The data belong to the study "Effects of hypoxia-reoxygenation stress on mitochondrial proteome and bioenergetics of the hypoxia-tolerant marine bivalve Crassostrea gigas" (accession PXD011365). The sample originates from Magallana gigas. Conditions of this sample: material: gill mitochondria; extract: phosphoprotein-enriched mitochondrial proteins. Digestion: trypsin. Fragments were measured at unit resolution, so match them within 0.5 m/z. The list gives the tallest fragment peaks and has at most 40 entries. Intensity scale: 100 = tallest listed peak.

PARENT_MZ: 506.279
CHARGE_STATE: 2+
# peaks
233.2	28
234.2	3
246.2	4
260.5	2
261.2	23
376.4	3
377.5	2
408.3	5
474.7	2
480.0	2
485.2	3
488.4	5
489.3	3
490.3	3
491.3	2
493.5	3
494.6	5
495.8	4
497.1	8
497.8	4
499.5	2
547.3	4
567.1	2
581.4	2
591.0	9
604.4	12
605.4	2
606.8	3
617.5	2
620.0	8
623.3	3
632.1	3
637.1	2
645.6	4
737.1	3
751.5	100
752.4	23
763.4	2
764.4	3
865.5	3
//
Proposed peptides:
1) FIFGGTELK	0.65
2) FIFGGTEIK	0.30
The I/L forms fit the peaks equally well.
Precursor neutral mass: 1010.543 Da
Ions assigned (first sequence):
ion	m/z
y4	490.3
y5	547.3
y6	604.4
y7	751.5
y7^2	376.4
b2	261.2
b3	408.3
b6	623.3
b7	752.4
b8	865.5
a2	233.2